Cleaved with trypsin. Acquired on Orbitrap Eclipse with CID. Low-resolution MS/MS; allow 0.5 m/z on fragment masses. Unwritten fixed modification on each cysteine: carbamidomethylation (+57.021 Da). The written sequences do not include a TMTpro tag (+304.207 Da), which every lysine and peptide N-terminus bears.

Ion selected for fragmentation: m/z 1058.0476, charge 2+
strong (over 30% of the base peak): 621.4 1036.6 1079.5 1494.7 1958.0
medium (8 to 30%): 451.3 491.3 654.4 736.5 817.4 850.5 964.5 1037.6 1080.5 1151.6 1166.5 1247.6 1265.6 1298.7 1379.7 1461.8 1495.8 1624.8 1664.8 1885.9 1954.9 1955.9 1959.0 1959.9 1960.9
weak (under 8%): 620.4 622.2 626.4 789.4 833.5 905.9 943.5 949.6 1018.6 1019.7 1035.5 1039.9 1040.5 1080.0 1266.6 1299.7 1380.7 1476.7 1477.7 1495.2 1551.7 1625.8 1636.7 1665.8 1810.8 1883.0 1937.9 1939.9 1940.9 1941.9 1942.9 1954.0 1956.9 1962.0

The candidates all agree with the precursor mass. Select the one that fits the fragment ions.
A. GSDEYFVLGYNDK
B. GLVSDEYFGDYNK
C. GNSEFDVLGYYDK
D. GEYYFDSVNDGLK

Answer: D, GEYYFDSVNDGLK. The b and y ion matches total 4 for A, 3 for B, 4 for C and 21 for D.

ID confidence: 99%
Fragment annotation: {"y(1)": 451.3, "y(3)": 621.4, "y(4)": 736.5, "y(5)": 850.5, "y(6)": 949.6, "y(7)": 1036.6, "y(8)": 1151.6, "y(9)": 1298.7, "y(10)": 1461.8, "y(11)": 1624.8, "b(2)": 491.3, "b(3)": 654.4, "b(4)": 817.4, "b(5)": 964.5, "b(6)": 1079.5, "b(7)": 1166.5, "b(8)": 1265.6, "b(9)": 1379.7, "b(10)": 1494.7, "b(11)": 1551.7, "b(12)": 1664.8, "y(5)-17": 833.5, "y(7)-18": 1018.6, "b(8)-18": 1247.6, "b(10)-18": 1476.7, "b(10)-17": 1477.7, "a(3)": 626.4, "a(4)": 789.4, "a(12)": 1636.7, "y(3) 13C": 622.2, "y(7) 13C": 1037.6, "b(8) 13C": 1266.6, "y(9) 13C": 1299.7, "b(9) 13C": 1380.7, "y(11) 13C": 1625.8, "b(12) 13C": 1665.8}